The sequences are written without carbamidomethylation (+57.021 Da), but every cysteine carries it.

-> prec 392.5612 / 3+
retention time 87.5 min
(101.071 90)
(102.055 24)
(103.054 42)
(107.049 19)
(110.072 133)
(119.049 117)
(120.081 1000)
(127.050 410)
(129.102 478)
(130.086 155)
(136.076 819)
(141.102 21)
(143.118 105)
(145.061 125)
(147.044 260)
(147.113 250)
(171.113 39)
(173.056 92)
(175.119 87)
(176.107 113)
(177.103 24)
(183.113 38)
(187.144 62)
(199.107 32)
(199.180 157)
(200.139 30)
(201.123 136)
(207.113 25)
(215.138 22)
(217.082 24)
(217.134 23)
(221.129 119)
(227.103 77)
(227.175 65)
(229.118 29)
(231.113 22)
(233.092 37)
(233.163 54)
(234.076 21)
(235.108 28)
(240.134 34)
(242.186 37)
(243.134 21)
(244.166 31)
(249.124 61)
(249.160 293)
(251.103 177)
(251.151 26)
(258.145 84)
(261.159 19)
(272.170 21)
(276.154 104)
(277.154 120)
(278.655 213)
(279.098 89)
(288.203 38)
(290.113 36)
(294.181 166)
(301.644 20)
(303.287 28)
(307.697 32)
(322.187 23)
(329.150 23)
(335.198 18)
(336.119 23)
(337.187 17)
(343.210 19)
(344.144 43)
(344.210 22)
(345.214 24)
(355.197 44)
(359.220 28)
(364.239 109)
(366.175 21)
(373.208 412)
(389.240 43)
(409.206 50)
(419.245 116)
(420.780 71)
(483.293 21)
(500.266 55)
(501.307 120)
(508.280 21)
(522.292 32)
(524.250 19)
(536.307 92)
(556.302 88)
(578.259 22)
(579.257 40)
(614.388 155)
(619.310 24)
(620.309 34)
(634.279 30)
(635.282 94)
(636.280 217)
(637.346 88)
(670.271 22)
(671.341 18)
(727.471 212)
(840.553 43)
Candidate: GDYLLLKPEK [confident]
Formula: C55H90N12O16; Calculated monoisotopic mass: 1174.6598 Da; Matched intensity: 35%; Backbone bonds with an ion: 8 of 9; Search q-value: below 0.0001; Source protein: L-2-hydroxyglutarate dehydrogenase, mitochondrial (L2HGDH, Q9H9P8); Residues: 283-292; Protein's organism: Homo sapiens; Measured neutral mass: 1174.662 Da; Order taken from the database: G1-D2
What each peak is: 102.055 [immonium E]; 129.102 [y1-H2O]; 130.086 [y1-NH3]; 136.076 [immonium Y]; 145.061 [a2]; 147.113 [y1]; 173.056 [b2]; 258.145 [y2-H2O]; 276.154 [y2]; 307.697 [y5++]; 336.119 [b3]; 355.197 [y3-H2O]; 364.239 [y6++]; 373.208 [y3]; 420.780 [y7++]; 483.293 [y4-H2O]; 501.307 [y4]; 614.388 [y5]; 727.471 [y6]; 840.553 [y7]

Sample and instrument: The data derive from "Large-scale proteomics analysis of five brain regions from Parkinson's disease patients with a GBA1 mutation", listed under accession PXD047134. Source species: Homo sapiens. Protease: trypsin. MS instrument: Q Exactive HF | fragmentation: HCD.